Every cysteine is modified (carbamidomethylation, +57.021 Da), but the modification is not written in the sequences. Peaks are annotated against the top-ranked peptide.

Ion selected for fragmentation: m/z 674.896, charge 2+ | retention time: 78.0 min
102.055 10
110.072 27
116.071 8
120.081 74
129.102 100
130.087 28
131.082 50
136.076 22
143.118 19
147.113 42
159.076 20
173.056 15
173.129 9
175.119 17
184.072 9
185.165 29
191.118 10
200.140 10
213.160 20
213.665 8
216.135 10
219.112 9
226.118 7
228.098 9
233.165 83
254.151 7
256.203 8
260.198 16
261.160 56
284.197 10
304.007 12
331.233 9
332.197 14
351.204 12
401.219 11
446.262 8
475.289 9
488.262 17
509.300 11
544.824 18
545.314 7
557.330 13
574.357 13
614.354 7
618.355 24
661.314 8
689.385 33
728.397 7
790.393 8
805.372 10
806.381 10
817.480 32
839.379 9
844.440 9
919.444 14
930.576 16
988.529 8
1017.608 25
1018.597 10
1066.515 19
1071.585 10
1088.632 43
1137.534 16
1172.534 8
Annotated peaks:
| m/z | ion |
|---|---|
| 147.113 | y1 +K |
| 260.198 | y2 +L |
| 475.289 | y4 +NT |
| 574.357 | y5 +V |
| 689.385 | y6 +D |
| 817.480 | y7 +K |
| 509.300 | y9²⁺ +SL |
| 1088.632 | y10 +A |
| 544.824 | y10²⁺ |
| 618.355 | y11²⁺ +F |
| 261.160 | b2 +LF |
| 332.197 | b3 +A |
| 129.102 | y1-H2O |
| 130.087 | y1-NH3 |
| 557.330 | y5-NH3 |
| 401.219 | b4-H2O |
| 1071.585 | b10-H2O |
| 233.165 | a2 |
| 131.082 | int AS-CO |
| 159.076 | int AS |
| 191.118 | int FA-CO |
| 219.112 | int FA |
| 120.081 | immonium F |
Likeliest peptide: LFASLKDVNTLK
Probability: 99%
Next best: none found
Calculated mass: 1347.7762 Da | Bonds covered: 9 of 11 | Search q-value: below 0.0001 | Observed mass: 1347.777 Da | Stretches of unproven order: S4-L5, N9-T10

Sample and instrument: This sample is of Helicobacter cinaedi CCUG 18818 = ATCC BAA-847 origin. The sample: strain: ATCC BAA-847. Proteins were subjected to digestion with trypsin. The measurements were made on Q Exactive HF.